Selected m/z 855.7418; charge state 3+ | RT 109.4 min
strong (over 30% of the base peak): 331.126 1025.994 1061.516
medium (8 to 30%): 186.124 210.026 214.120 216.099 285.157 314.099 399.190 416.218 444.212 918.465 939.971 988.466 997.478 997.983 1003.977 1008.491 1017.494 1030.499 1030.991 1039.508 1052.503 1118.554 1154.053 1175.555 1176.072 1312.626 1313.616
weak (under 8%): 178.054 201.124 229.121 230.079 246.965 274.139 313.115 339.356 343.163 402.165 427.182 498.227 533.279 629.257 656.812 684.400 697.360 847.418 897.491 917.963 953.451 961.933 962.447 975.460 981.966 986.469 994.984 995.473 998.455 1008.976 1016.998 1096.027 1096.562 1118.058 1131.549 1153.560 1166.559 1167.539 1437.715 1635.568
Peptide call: TNDIAGDGTTTATVLAQSIVQEGHK + a calcium ion in place of two protons (+37.947 Da) (site open)
Estimated probability: 40%
Assignments:
- 201.124: internal TV
- 216.099: b2
- 229.121: internal DI
- 230.079: internal ND
- 274.139: internal TTA
- 313.115: b3-18
- 314.099: b3-17
- 331.126: b3
- 343.163: internal NDI
- 416.218: a4
- 427.182: b4-17
- 444.212: b4
- 498.227: b5-17
- 697.360: y6
- 897.491: y8
- 988.466: y19-18^2
- 997.478: y19^2
- 997.983: y19^2 iso1
- 1016.998: y20-18^2
- 1017.494: y20-17^2
- 1025.994: y20^2
- 1052.503: y21-18^2
- 1061.516: y21^2
- 1096.562: y10
- 1118.058: y22^2
- 1166.559: y23-18^2
- 1175.555: y23^2

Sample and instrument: Protein cleavage by trypsin. Data were collected on Q Exactive.